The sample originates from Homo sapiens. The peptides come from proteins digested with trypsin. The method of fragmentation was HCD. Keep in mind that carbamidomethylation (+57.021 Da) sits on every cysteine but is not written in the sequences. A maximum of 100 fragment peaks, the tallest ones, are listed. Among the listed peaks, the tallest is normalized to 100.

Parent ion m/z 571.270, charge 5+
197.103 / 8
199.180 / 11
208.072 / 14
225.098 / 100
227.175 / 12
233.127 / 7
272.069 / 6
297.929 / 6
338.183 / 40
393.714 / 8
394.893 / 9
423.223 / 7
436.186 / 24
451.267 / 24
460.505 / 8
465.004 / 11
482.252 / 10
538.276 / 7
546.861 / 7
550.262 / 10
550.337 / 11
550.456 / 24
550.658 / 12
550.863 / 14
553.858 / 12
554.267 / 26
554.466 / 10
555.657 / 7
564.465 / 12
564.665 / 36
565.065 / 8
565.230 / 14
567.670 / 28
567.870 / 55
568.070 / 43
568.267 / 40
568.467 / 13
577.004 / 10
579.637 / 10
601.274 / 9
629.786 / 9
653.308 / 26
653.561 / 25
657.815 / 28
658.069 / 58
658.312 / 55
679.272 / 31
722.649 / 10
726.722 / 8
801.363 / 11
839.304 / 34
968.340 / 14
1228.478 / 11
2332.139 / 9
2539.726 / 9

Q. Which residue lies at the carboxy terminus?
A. K, that is, lysine.

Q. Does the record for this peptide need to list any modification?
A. Modifications to report: none.

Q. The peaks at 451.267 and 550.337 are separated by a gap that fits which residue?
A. The step is 99.070; valine (V) has residue mass 99.068 and matches it.

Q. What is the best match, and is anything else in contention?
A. SHLIVHQRTHTGEKPYECNECEK
Reliability: 99%

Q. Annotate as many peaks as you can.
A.
197.103,a2
225.098,b2
338.183,b3
436.186,y3
451.267,b4
550.337,b5
565.230,y4
567.670,prec-18^5
567.870,prec-17^5
568.070,prec-17^5 M+1
568.267,prec-17^5 M+2
568.467,prec-17^5 M+3
679.272,y5
722.649,y17^3
801.363,y19^3
839.304,y6
968.340,y7
1228.478,y9

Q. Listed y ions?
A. y3, y4, y5, y6, y7, y9, y17 and y19.